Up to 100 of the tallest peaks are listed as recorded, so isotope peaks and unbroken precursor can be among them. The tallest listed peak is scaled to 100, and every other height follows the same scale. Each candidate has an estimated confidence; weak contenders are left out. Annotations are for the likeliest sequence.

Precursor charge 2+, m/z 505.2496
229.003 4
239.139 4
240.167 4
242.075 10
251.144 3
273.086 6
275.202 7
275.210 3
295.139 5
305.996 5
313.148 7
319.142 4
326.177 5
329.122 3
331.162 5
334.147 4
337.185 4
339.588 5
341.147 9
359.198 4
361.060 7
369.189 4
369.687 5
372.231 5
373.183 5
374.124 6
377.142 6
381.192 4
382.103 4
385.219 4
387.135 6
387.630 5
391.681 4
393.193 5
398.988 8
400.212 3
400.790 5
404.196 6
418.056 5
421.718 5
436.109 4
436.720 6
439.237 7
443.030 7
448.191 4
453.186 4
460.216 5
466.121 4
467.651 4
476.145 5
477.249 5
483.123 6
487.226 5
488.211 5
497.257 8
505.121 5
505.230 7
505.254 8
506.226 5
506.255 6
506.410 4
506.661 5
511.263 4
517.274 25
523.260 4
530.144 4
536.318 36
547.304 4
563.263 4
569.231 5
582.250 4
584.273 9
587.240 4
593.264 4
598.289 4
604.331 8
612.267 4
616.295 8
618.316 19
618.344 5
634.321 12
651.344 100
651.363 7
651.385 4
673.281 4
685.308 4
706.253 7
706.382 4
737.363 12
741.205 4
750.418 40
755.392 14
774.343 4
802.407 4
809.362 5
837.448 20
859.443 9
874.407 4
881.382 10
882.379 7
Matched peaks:
275.210,y2
536.318,y4
651.344,y5
326.177,y5^2
750.418,y6
837.448,y7
372.231,y3-NH3
634.321,y5-NH3
242.075,b3-H2O
341.147,b4-H2O
505.254,precursor^2
Match: DGSVDFNKK
Est. probability: 99%
Alternative assignments: n/a
PTMs: none
Theoretical neutral mass: 1008.4876 Da
Explained intensity: 33%
Backbone bonds with an ion: 5 of 8
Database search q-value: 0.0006
Observed mass: 1008.485 Da
Order not shown by the fragments: D1-G2, F6-N7

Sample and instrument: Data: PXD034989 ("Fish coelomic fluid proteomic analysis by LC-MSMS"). The proteins underwent trypsin digestion. Recorded on timsTOF Pro.